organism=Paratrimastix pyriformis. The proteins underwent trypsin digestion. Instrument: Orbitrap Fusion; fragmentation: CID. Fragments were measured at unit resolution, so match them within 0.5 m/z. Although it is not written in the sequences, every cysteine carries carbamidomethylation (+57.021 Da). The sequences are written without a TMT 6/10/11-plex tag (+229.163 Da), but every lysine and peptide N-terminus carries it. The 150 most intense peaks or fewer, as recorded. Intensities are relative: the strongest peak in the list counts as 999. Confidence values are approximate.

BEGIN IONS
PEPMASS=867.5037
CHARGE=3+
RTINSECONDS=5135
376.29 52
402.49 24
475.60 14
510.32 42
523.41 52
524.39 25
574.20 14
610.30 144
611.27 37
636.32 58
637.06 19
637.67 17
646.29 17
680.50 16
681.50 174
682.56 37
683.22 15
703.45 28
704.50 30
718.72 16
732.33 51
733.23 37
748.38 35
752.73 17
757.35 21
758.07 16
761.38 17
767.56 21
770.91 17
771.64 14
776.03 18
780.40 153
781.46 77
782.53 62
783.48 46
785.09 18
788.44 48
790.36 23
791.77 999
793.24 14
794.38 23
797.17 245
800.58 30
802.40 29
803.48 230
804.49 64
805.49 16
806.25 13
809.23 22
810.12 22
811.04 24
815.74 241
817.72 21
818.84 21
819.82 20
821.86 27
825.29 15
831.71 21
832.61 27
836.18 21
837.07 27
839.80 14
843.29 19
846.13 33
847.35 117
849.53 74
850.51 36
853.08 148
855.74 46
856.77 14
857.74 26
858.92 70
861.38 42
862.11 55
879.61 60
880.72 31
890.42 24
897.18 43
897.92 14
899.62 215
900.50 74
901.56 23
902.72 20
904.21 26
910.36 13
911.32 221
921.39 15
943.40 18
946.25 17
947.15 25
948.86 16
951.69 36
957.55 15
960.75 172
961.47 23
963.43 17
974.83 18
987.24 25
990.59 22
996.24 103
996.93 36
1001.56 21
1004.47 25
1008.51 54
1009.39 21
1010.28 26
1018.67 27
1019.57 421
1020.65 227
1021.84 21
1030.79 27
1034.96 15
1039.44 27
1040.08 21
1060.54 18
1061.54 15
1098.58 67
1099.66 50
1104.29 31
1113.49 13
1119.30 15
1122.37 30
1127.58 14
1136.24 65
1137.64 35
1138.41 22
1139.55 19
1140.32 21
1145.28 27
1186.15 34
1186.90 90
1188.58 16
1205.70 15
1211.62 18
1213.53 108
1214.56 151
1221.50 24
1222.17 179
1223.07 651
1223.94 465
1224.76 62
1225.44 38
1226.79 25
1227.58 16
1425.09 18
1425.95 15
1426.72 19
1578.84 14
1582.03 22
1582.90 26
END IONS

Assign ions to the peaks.
y1 at 376.29, y2 at 523.41, y2+i at 524.39, y3 at 610.30, y3+i at 611.27, y4 at 681.50, y4+i at 682.56, y5 at 780.40, y5+i at 781.46, y10²⁺ at 791.77, b8²⁺ at 797.17, b3 at 803.48, b3+i at 804.49, y6 at 879.61, y6+i at 880.72, y12²⁺ at 899.62, b10²⁺ at 911.32, b11²⁺ at 960.75, b12²⁺ at 996.24, b5-H2O at 1001.56, y7 at 1008.51, y7+i at 1009.39, b5 at 1019.57, b5+i at 1020.65, y8 at 1137.64, y10 at 1582.03, y10+i at 1582.90

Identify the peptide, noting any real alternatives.
TKDTDSKEEVVASFK
Certainty: 99%

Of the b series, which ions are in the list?
b3, b5, b8, b10, b11 and b12.

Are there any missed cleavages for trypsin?
2 altogether: after K2 and K7.

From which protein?
Alpha-actinin A (PAPYR_10900, A0ABQ8U4V7), residues 1490 to 1504.